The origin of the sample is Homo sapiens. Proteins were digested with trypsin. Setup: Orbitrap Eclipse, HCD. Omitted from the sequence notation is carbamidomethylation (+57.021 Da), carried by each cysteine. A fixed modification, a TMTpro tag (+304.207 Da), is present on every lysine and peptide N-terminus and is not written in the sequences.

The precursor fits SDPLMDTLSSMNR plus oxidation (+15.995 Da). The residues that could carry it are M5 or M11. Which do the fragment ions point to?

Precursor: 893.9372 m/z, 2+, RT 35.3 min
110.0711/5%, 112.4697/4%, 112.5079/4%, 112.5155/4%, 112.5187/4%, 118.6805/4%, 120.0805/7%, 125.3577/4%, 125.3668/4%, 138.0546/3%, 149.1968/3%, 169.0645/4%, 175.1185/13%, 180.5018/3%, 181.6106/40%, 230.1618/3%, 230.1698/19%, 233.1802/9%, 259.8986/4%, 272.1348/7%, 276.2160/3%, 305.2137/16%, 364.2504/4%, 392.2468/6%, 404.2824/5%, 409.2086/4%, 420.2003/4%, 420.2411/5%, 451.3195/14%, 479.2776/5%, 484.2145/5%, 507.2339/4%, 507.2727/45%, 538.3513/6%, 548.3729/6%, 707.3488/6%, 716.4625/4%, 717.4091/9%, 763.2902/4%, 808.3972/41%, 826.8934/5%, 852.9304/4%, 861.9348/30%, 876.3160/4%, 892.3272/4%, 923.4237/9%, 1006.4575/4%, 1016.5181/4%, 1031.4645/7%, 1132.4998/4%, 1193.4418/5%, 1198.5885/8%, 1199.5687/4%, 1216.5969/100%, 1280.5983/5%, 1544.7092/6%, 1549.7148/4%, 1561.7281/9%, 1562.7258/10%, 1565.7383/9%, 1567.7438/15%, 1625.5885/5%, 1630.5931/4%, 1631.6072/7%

y6 at 707.3488, y7 at 808.3972 and y8 at 923.4237: consistent with M5, not with M11. M5 is the modified position, so the peptide reads SDPLM[+15.9949]DTLSSMNR.

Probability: 0.99
Assigned peaks:
y1: 175.1185
y2-NH3: 272.1348
whole tag: 305.2137
a1: 364.2504
b1: 392.2468
y3: 420.2003
a2: 479.2776
y4: 507.2339
b2: 507.2727
y6: 707.3488
b4: 717.4091
y7: 808.3972
p-CH4SO++: 861.9348
y8: 923.4237
y9-CH4SO: 1006.4575
b7-CH4SO: 1016.5181
y11-CH4SO: 1216.5969
y11: 1280.5983